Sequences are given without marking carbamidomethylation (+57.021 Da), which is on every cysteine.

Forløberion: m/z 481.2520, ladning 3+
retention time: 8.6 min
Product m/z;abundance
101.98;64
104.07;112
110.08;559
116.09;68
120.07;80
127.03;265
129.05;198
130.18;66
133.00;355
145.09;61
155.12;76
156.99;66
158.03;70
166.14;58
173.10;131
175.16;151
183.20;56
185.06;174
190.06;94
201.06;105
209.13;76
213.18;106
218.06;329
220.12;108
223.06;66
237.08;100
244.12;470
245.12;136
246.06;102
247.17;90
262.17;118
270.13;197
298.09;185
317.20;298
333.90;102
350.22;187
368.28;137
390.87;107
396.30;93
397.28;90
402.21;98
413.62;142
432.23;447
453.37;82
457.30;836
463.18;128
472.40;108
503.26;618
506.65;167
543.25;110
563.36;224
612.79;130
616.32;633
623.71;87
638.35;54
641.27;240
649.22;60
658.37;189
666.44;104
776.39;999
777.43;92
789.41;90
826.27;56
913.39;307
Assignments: 175.16 [y1], 262.17 [y2], 432.23 [y4], 503.26 [y5], 616.32 [y6], 776.39 [y7], 913.39 [y8], 457.30 [y8^2], 506.65 [y9^2], 563.36 [y10^2], 612.79 [y11^2], 641.27 [y12^2], 218.06 [b2], 317.20 [b3], 666.44 [b6], 333.90 [b6^2], 826.27 [b7], 413.62 [b7^2], 156.99 [y1-H2O], 158.03 [y1-NH3], 244.12 [y2-H2O], 133.00 [a1], 190.06 [a2], 402.21 [a4], 110.08 [immonium H], 777.43 [y7 M+1]
Best hit: CGVLVHCLAGISR - 0.99
Modifications: only the fixed ones
Precursor mass error: +0.8 ppm
Backbone bonds with an ion: 11 of 12
Order not shown by the fragments: G10-I11

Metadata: Cleavage enzyme: trypsin. Source instrument: Orbitrap Fusion Lumos. The fragment scans are low resolution (about ±0.5 m/z).